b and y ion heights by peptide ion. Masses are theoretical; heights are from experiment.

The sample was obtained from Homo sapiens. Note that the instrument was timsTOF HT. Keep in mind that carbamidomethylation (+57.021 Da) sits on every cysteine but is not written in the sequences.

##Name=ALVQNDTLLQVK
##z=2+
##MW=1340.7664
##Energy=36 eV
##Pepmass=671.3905
ProductMz	norm. int.	label
246.181	0.33	y2+
284.197	0.86	b3+
374.240	0.34	y3+
487.324	0.96	y4+
526.298	0.48	b5+
600.408	0.72	y5+
701.456	0.44	y6+
742.373	0.56	b7+
816.483	0.28	y7+
930.525	0.24	y8+
968.541	0.28	b9+
1058.584	1.00	y9+
1157.652	0.66	y10+
1195.668	0.37	b11+
END

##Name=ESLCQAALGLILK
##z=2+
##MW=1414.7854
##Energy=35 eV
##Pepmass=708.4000
ProductMz	norm. int.	label
260.197	0.14	y2+
330.166	0.25	b3+
373.281	0.65	y3+
486.365	0.53	y4+
490.197	0.56	b4+
543.386	0.66	y5+
618.255	0.16	b5+
656.471	0.36	y6+
689.292	0.29	b6+
727.508	0.79	y7+
760.329	0.12	b7+
798.545	1.00	y8+
873.413	0.19	b8+
926.603	0.32	y9+
1086.634	0.44	y10+
1199.718	0.20	y11+
1269.687	0.47	b12+
END

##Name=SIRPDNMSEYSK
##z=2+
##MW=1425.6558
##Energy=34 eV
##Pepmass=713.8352
ProductMz	norm. int.	label
397.208	0.95	y3+
569.304	0.79	b5+
683.347	0.31	b6+
1030.462	0.37	b9+
1070.446	1.00	y9+
1193.526	0.32	b10+
1280.558	0.77	b11+
END